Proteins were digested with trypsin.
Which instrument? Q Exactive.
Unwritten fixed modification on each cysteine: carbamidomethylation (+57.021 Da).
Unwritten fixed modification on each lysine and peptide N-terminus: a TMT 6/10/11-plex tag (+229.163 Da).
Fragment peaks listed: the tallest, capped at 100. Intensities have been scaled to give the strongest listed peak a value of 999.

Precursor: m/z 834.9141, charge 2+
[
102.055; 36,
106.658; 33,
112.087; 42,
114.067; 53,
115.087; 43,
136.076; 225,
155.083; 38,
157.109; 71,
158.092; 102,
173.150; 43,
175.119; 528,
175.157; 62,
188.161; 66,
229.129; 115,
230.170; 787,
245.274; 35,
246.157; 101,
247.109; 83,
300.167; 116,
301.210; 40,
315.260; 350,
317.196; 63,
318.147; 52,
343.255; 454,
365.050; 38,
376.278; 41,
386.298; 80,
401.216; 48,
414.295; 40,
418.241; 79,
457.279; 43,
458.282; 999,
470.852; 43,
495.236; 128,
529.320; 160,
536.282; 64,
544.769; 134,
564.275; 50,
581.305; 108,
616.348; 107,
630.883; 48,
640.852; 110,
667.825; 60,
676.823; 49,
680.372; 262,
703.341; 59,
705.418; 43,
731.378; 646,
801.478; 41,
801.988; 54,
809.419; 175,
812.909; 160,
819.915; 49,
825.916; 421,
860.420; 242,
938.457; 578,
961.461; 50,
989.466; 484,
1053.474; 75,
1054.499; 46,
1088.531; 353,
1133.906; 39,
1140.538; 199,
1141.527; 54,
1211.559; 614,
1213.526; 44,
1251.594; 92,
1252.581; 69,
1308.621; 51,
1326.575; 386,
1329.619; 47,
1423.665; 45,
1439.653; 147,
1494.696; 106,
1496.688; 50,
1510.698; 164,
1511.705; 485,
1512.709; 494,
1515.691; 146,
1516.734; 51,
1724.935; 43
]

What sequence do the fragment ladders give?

The precursor's neutral mass is 1667.814 Da, given m/z 834.9141 and charge 2+.

y fragments, read from the C-terminus, starting with one water and one proton (19.018):
y1 175.119: +156.101 = R
y2 246.157: +71.038 = A
y3 317.196: +71.039 = A
y4 418.241: +101.045 = T
y5 581.305: +163.064 = Y
y6 680.372: +99.067 = V
y7 809.419: +129.047 = E
y8 938.457: +129.038 = E
y9 1053.474: +115.017 = D
y11 1211.559: +158.085 = maybe A + S, or G + T; order not shown
y12 1326.575: +115.016 = D
Taking the last y ion from MH+ leaves 342.25 = L/I with the terminal +229.16

Here is the b series, read from the N-terminus and starting from a proton (1.007):
b1 343.255: +342.248 = L/I with the terminal +229.16
b2 458.282: +115.027 = D
b3 529.320: +71.038 = A
b4 616.348: +87.028 = S
b5 731.378: +115.030 = D
b6 860.420: +129.042 = E
b7 989.466: +129.046 = E
b8 1088.531: +99.065 = V
b9 1251.594: +163.063 = Y
b11 1423.665: +172.071 = maybe A + T; order not shown
b12 1494.696: +71.031 = A
What is left from the last b ion to MH+ less water: 156.11 = R

This spectrum was matched to LDASDEEVYTAAR, which has a computed mass of 1667.821 Da. The steps do not tell L from I, so the letters chosen there are not shown by the ladders.

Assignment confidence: firm, 99%
Peak labels:
immonium E	102.06
immonium R-NH3	112.09
immonium Y	136.08
y1-H2O	157.11
y1-NH3	158.09
y1	175.12
y2-NH3	229.13
tag ion	230.17
y2	246.16
y3-NH3	300.17
a1	315.26
y3	317.20
b1	343.26
y4-NH3	401.22
y4	418.24
b2	458.28
b3	529.32
y5-NH3	564.28
y5	581.31
b4	616.35
y6	680.37
b5	731.38
y7	809.42
p-H2O++	825.92
b6	860.42
y8	938.46
b7	989.47
y9	1053.47
b8	1088.53
y11	1211.56
b9	1251.59
y12	1326.58
b11	1423.67
b12	1494.70